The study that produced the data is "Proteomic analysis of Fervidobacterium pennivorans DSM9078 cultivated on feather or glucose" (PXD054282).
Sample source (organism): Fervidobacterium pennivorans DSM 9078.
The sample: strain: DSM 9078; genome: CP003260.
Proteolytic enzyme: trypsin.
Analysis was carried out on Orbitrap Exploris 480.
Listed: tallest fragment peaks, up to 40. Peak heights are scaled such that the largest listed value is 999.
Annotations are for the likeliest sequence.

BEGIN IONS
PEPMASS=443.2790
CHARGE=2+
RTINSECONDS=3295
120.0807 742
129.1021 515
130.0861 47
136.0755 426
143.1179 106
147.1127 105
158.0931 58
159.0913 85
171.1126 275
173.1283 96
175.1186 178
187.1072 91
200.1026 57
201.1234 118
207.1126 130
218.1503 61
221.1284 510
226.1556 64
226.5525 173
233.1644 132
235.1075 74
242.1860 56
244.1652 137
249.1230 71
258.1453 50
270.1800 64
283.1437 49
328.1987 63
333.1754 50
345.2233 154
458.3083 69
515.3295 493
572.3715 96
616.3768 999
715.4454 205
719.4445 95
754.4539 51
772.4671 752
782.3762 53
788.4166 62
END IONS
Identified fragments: 175.1186 -> y1 +R; 345.2233 -> y3 +GL; 458.3083 -> y4 +I; 515.3295 -> y5 +G; 616.3768 -> y6 +T; 715.4454 -> y7 +V; 772.4671 -> y8 +G; 171.1126 -> b2 +LG; 270.1800 -> b3 +V; 158.0931 -> y1-NH3; 328.1987 -> y3-NH3; 754.4539 -> y8-H2O; 143.1179 -> a2; 242.1860 -> a3; 173.1283 -> int VT-CO; 201.1234 -> int VT; 258.1453 -> int GVT
Top candidate: LGVTGIGLR
Estimated confidence: 0.99
Molecular formula: C39H72N12O11 | Explained intensity: 50% | Bonds covered: 7 of 8 | Protein's organism: Fervidobacterium pennivorans